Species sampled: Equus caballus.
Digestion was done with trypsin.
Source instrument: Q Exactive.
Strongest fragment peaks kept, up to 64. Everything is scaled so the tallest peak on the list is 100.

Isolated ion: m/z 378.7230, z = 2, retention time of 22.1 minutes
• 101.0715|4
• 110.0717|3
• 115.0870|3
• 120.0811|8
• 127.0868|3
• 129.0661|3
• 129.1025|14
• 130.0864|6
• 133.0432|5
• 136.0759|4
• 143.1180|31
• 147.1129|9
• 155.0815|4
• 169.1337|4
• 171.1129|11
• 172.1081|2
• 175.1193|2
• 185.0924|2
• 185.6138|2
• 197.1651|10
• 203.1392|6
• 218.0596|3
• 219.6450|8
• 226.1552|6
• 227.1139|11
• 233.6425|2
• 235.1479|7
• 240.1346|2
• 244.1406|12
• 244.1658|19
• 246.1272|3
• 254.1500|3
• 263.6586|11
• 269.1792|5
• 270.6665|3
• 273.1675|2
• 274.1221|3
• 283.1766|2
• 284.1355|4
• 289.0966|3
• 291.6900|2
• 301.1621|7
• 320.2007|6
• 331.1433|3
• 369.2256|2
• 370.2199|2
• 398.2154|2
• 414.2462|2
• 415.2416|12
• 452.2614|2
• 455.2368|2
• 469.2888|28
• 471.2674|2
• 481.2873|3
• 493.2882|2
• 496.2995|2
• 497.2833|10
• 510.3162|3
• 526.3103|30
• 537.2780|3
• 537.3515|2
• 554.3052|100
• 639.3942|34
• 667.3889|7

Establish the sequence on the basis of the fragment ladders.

Given a precursor m/z of 378.7230 and a charge of 2+, the neutral mass equals 755.431 Da.

The b-ion series, read from the N-terminus, with a start of 1.007 (one proton):
b2 244.1406: +243.1333 = a mass that would fit D + K, or R + S
b3 301.1621: +57.0215 = G
b4 398.2154: +97.0533 = P
b5 497.2833: +99.0679 = V
b6 554.3052: +57.0219 = G
b7 667.3889: +113.0837 = L/I
What is left from the last b ion to MH+ less water: 71.04 = A

Putting the steps together: [243.1333]GPVGLA. This is not a full sequence. Any L could be I.

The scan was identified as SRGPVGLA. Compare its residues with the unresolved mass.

243.1333 Da is SR, whose residues add up to 243.133.
Total: 755.429 Da calculated, 755.431 Da from the precursor.

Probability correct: 98%
Fragment annotation: [(203.14, "y2"), (227.11, "b2-NH3"), (244.14, "b2"), (254.15, "int GPV"), (273.17, "a3"), (284.14, "b3-NH3"), (301.16, "b3"), (370.22, "a4"), (398.22, "b4"), (469.29, "a5"), (497.28, "b5"), (526.31, "a6"), (537.28, "b6-NH3"), (554.31, "b6"), (639.39, "a7"), (667.39, "b7")]